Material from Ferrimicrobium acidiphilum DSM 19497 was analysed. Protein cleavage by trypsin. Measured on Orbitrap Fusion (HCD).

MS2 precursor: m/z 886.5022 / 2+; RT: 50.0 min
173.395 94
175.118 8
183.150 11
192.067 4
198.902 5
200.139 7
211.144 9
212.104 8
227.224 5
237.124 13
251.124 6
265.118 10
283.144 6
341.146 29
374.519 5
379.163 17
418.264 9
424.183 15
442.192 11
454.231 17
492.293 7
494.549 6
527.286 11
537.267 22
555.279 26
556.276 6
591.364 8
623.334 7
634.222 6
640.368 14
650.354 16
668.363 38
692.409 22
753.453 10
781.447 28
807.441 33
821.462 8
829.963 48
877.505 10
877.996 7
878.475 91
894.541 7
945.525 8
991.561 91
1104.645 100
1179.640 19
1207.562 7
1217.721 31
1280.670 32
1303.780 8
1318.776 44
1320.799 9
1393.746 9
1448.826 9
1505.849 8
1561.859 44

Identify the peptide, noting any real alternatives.
LPGGETILLADTVGFIR - high, 99%

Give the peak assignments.
175.118 = y1; 492.293 = y4; 591.364 = y5; 692.409 = y6; 807.441 = y7; 878.475 = y8; 991.561 = y9; 1104.645 = y10; 1217.721 = y11; 1318.776 = y12; 1561.859 = y15; 829.963 = y16 2+; 211.144 = b2; 454.231 = b5; 555.279 = b6; 668.363 = b7; 781.447 = b8; 894.541 = b9; 537.267 = b6-H2O; 650.354 = b7-H2O; 183.150 = a2; 527.286 = a6; 640.368 = a7; 753.453 = a8; 877.505 = prec-H2O 2+; 877.996 = prec-NH3 2+; 212.104 = int. PGG; 341.146 = int. PGGE; 442.192 = int. PGGET
Probably mixed in: TYNLTSFDDLLATVAK (2+), giving 265.118 = b2; 379.163 = b3; 418.264 = y4; 945.525 = y9; 1280.670 = y12